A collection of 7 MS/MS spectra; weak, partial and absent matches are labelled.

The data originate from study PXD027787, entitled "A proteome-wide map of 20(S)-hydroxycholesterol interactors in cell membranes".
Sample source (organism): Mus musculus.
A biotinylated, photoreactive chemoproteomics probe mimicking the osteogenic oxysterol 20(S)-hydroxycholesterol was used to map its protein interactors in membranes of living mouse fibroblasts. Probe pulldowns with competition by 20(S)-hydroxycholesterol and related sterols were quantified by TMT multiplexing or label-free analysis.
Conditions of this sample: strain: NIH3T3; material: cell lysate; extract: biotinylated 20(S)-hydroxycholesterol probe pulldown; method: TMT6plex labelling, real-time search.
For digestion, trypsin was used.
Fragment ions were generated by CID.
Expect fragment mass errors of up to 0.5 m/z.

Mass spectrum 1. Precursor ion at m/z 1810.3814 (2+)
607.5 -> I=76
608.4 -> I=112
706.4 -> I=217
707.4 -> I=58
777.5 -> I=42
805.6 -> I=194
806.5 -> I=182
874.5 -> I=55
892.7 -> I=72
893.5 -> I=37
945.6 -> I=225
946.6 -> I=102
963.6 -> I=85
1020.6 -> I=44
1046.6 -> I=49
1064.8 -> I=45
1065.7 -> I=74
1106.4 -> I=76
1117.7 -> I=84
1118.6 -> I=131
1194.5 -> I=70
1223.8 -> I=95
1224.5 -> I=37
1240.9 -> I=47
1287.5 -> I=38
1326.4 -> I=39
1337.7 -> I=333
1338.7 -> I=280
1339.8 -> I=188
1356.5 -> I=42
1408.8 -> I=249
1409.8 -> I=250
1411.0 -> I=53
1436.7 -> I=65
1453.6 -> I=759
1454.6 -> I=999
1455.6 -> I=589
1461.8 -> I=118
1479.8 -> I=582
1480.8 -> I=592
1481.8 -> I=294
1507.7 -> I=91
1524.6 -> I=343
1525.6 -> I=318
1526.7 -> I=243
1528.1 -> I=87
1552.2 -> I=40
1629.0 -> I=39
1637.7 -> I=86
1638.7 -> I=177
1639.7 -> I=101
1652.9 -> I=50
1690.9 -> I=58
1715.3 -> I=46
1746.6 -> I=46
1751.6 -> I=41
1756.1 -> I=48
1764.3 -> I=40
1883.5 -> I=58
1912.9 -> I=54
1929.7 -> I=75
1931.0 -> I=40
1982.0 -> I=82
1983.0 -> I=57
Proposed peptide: [TMT6plex]-YTIVVSATASDAAPLQYLAPYSGC[Carbamidomethyl]SMGEYFR isolated at M+2, probability 85%
Bond coverage: 14 of 30
Residues the ladder does not order: Y1-I3, A9-D11, P14-Y17, Y21-S22, G23-R31
Peaks accounted for: 607.5 (b3), 706.4 (b4), 707.4 (b4 iso1), 777.5 (a5), 805.6 (b5), 874.5 (b6-H2O), 892.7 (b6), 893.5 (b6 iso1), 945.6 (b7-H2O), 946.6 (b7-H2O iso1), 963.6 (b7), 1046.6 (b8-H2O), 1064.8 (b8), 1106.4 (y9), 1117.7 (b9-H2O), 1118.6 (b9-NH3), 1337.7 (b11), 1338.7 (b11 iso1), 1356.5 (y11), 1408.8 (b12), 1409.8 (b12 iso1), 1436.7 (y12-NH3), 1453.6 (y12), 1461.8 (b13-H2O), 1479.8 (b13), 1480.8 (b13 iso1), 1507.7 (y13-NH3), 1524.6 (y13), 1525.6 (y13 iso1), 1637.7 (y14)

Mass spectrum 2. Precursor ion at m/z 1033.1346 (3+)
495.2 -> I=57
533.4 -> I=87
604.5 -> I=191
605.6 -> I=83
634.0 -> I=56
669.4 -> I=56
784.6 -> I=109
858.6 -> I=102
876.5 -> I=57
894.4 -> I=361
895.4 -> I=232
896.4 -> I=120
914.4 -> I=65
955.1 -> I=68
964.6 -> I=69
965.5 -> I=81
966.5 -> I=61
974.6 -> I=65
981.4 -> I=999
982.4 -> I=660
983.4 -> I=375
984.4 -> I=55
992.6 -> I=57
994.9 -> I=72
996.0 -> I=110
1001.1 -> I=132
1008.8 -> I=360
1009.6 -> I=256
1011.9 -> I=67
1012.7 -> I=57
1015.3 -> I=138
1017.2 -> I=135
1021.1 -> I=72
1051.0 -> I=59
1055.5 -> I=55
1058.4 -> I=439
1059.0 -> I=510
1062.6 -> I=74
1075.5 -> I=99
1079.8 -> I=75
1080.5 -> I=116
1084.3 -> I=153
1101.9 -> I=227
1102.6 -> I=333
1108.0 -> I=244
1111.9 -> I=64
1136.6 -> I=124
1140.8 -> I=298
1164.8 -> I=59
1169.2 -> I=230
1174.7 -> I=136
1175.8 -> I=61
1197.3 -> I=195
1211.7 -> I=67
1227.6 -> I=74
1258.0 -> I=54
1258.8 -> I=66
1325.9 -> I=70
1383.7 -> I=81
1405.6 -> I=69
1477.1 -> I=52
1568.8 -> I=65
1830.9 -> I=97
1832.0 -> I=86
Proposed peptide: [TMT6plex]-VGFAPSSWIDDYFDWVSPQSSC[Carbamidomethyl]C[Carbamidomethyl]R isolated at M+2, probability 90%
Bond coverage: 10 of 23
Residues the ladder does not order: V1-F3, P5-I9, D10-Y12, F13-D14, P18-Q19, C22-R24
Peaks accounted for: 495.2 (y3), 533.4 (b3), 604.5 (b4), 605.6 (b4 iso1), 634.0 (y10++), 669.4 (y5), 784.6 (b12++), 876.5 (y7-H2O), 894.4 (y7), 895.4 (y7 iso1), 981.4 (y8), 982.4 (y8 iso1), 1008.8 (b15++), 1058.4 (b16++), 1062.6 (y9-H2O), 1080.5 (y9), 1101.9 (b17++ or y17-H2O++), 1174.7 (b9), 1175.8 (b9 iso1)

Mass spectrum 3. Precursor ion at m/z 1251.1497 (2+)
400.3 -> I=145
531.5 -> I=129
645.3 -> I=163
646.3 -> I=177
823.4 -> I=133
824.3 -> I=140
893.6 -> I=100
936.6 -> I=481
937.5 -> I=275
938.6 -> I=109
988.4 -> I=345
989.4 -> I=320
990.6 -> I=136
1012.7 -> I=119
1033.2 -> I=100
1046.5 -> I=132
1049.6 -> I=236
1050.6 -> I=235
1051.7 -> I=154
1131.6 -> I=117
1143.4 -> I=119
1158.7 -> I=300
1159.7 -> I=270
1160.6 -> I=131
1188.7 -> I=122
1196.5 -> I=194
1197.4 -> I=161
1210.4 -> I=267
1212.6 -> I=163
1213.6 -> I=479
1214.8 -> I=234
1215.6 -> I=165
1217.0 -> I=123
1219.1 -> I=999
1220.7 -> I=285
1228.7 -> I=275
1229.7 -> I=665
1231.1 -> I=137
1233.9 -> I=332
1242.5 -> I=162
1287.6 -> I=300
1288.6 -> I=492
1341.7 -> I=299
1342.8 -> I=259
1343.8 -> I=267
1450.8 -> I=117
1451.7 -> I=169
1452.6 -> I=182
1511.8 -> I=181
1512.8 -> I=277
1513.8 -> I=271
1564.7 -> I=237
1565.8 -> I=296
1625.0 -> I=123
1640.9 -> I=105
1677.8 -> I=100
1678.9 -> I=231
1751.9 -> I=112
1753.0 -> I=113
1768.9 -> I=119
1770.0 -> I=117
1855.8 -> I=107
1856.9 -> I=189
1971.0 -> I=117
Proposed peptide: [TMT6plex]-AVMNSQQ[Deamidated]GIEYILSNQGYVR isolated at M+1, probability 85%
Bond coverage: 11 of 19
Residues the ladder does not order: A1-V2, M3-N4, S14-R20
Peaks accounted for: 400.3 (b2), 645.3 (b4), 823.4 (y7), 936.6 (y8), 937.5 (y8 iso1), 1046.5 (b8), 1049.6 (y9), 1131.6 (a9), 1212.6 (y10), 1288.6 (b10), 1341.7 (y11), 1342.8 (y11 iso1), 1451.7 (b11), 1452.6 (b11 iso1), 1511.8 (y13), 1564.7 (b12), 1640.9 (y14), 1677.8 (b13), 1751.9 (y15-NH3), 1753.0 (y15-NH3 iso1), 1768.9 (y15), 1770.0 (y15 iso1), 1855.8 (y16)

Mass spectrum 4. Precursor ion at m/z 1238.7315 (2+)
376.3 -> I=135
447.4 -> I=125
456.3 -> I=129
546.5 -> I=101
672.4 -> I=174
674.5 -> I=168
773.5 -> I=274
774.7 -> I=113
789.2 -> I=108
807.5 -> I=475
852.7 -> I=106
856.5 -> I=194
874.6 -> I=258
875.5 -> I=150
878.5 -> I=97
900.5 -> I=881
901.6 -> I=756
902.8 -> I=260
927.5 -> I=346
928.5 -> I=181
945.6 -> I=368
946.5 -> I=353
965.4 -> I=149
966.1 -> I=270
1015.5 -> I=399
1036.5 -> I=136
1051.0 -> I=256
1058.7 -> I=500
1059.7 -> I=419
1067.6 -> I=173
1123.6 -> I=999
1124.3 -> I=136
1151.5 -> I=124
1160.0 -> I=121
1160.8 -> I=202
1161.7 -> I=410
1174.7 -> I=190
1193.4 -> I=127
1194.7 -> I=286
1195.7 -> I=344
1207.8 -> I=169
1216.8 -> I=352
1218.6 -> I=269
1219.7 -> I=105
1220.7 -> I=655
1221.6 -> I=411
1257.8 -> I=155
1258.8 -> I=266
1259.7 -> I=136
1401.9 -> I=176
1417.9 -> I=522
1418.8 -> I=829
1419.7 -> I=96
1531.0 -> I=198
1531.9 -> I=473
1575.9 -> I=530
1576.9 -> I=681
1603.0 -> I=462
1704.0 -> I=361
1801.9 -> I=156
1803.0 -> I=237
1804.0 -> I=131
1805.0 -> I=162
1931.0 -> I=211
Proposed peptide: [TMT6plex]-LISETTAIC[Carbamidomethyl]K[TMT6plex]PEQVAK[TMT6plex] isolated at M+1, probability 90%; [TMT6plex]-LISETTAIC[Carbamidomethyl]K[TMT6plex]PEQ[Deamidated]VAK[TMT6plex], probability 10%
A deamidated peptide is hard to tell from a heavier isotope of the unmodified one.
Bond coverage: 12 of 15
Residues the ladder does not order: L1-I2, S3-E4, P11-E12
Peaks accounted for (best match): 376.3 (y1), 447.4 (y2), 456.3 (b2), 546.5 (y3), 672.4 (b4), 674.5 (y4), 773.5 (b5), 774.7 (b5 iso1), 856.5 (b6-H2O), 874.6 (b6), 875.5 (b6 iso1), 900.5 (y6), 927.5 (b7-H2O), 928.5 (b7-H2O iso1), 945.6 (b7), 1058.7 (b8), 1059.7 (b8 iso1), 1218.6 (b9), 1219.7 (b9 iso1), 1257.8 (y7), 1417.9 (y8), 1531.0 (y9), 1575.9 (b10), 1801.9 (b12)

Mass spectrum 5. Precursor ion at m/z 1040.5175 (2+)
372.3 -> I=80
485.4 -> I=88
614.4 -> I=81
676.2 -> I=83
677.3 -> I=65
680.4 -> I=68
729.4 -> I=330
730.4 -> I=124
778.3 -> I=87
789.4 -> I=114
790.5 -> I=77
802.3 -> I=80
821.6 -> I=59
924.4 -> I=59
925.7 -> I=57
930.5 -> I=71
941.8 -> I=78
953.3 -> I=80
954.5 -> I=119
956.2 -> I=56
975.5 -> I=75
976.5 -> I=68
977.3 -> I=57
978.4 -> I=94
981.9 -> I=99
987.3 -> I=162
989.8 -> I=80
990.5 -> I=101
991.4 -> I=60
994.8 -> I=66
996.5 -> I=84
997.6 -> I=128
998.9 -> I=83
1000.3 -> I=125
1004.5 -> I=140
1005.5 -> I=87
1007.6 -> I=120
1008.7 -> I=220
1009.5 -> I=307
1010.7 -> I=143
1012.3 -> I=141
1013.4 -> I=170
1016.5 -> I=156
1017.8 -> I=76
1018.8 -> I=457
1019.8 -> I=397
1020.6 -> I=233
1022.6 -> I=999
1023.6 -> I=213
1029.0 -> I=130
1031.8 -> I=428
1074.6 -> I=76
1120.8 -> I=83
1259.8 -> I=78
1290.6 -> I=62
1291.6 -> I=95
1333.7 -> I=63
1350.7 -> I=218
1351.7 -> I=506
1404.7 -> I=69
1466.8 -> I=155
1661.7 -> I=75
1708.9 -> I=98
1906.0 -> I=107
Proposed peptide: [TMT6plex]-AALEDSNGSSELQEIMR isolated at M+1, probability 80%; [TMT6plex]-AALEDSN[Deamidated]GSSELQEIMR, probability 10%; [TMT6plex]-AALEDSNGSSELQ[Deamidated]EIMR, probability 10%
A deamidated peptide is hard to tell from a heavier isotope of the unmodified one.
Peaks accounted for (best match): 372.3 (b2), 485.4 (b3), 614.4 (b4), 676.2 (y5 or y12++), 729.4 (b5), 730.4 (b5 iso1), 789.4 (y6), 930.5 (b7), 987.3 (b8), 1290.6 (b11), 1333.7 (y12-NH3), 1350.7 (y12)

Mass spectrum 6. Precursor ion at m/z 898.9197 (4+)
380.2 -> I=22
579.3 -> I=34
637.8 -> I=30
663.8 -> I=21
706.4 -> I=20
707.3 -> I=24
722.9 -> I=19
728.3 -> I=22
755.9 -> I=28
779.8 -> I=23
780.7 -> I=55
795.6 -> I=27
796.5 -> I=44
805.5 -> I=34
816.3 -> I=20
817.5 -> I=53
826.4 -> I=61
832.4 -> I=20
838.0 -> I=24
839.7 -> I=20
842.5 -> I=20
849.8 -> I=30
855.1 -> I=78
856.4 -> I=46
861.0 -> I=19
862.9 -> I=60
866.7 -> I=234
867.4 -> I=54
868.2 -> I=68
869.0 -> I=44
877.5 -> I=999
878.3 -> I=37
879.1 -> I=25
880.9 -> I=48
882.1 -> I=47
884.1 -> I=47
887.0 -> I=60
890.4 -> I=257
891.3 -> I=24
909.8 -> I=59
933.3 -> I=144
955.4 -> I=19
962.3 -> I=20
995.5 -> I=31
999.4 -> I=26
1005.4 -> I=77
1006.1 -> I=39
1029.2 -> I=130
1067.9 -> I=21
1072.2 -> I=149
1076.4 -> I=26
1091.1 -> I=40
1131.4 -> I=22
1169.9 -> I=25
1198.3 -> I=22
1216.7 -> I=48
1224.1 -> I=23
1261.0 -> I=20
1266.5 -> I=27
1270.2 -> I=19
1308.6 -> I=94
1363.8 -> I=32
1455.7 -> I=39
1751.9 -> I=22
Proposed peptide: [TMT6plex]-RRPGASPTGETPTIEEGEEDEEEASEAEGFR isolated at M+1, probability 90%
Bond coverage: 8 of 30
Residues the ladder does not order: R1-E15, G17-E22, S25-E26, G29-R31
Peaks accounted for: 579.3 (y5), 842.5 (y15++), 866.7 (b22+++), 890.4 (b15++), 933.3 (b24+++), 995.5 (y9), 1029.2 (b27+++), 1072.2 (b28+++), 1363.8 (b23++)

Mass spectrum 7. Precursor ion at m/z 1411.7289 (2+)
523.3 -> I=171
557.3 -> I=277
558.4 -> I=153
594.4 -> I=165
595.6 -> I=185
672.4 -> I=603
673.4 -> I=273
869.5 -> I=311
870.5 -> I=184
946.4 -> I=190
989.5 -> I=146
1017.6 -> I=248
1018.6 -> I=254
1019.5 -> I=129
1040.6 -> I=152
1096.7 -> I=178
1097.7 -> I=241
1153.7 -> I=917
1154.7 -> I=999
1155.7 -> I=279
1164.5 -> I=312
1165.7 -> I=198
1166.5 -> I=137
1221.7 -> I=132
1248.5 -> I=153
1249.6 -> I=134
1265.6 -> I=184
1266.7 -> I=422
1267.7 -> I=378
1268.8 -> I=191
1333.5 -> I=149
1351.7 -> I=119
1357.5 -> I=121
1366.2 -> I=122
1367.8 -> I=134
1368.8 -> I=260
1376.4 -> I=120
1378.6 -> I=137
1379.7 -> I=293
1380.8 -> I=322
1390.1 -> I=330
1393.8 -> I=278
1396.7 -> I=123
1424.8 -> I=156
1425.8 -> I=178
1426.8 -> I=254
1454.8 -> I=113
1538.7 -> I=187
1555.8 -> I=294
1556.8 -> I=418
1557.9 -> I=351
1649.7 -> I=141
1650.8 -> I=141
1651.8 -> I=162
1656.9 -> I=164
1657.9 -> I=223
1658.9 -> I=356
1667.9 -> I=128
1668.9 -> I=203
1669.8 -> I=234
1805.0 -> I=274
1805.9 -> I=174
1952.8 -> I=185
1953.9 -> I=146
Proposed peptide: [TMT6plex]-IVDDC[Carbamidomethyl]GGAFTMGTIGGGIFQAFK[TMT6plex] isolated at M+2, probability 75%; [TMT6plex]-IVDDC[Carbamidomethyl]GGAFTMGTIGGGIFQ[Deamidated]AFK[TMT6plex] isolated at M+1, probability 25%
A deamidated peptide is hard to tell from a heavier isotope of the unmodified one.
Peaks accounted for (best match): 523.3 (y2), 557.3 (b3), 594.4 (y3), 672.4 (b4), 673.4 (b4 iso1), 869.5 (y5), 870.5 (y5 iso1), 946.4 (b7), 989.5 (a8), 1017.6 (b8), 1096.7 (y8), 1153.7 (y9), 1164.5 (b9), 1165.7 (b9 iso1), 1265.6 (b10), 1266.7 (y10), 1267.7 (y10 iso1), 1367.8 (y11), 1378.6 (b11-H2O), 1396.7 (b11), 1424.8 (y12), 1555.8 (y13), 1649.7 (b14-H2O), 1650.8 (b14-H2O iso1), 1656.9 (y14), 1667.9 (b14)